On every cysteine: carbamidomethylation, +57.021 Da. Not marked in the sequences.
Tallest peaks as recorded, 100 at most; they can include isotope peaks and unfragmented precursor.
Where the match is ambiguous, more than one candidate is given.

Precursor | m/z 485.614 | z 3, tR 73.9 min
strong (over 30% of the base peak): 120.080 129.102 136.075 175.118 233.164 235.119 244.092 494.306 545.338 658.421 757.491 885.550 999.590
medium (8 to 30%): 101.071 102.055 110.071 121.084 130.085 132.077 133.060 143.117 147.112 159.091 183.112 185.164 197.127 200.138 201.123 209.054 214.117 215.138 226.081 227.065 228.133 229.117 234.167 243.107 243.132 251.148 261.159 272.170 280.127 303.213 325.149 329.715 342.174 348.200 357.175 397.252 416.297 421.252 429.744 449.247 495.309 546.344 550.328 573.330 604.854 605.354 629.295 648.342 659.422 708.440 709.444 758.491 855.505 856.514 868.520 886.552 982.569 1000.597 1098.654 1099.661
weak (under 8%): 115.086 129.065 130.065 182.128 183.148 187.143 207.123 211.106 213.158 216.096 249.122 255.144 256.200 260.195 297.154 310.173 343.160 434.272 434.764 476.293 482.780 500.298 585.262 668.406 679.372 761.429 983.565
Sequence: IDQVNQVLELKR - 0.99
Mods: none
Theoretical neutral mass: 1453.8253 Da
Backbone bonds with an ion: 10 of 11
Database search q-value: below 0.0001
Peak annotations:
175.118,y_1
303.213,y_2
416.297,y_3
545.338,y_4
658.421,y_5
329.715,y_5 2+
757.491,y_6
885.550,y_7
999.590,y_8
500.298,y_8 2+
1098.654,y_9
229.117,b_2
357.175,b_3
200.138,y_3-NH3 2+
868.520,y_7-NH3
434.272,y_7-H2O 2+
434.764,y_7-NH3 2+
982.569,y_8-NH3
604.854,y_10-H2O 2+
605.354,y_10-NH3 2+
211.106,b_2-H2O
201.123,a_2
342.174,int(QVN)
343.160,int(DQV)
101.071,imm Q
102.055,imm E
546.344,y_4 13C
659.422,y_5 13C
758.491,y_6 13C
886.552,y_7 13C
983.565,y_8-NH3 13C
1000.597,y_8 13C
1099.661,y_9 13C

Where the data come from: The sample was sourced from Mytilus edulis. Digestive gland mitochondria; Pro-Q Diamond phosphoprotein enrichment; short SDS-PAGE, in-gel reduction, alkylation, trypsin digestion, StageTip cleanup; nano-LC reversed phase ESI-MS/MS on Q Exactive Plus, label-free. For digestion, trypsin was used.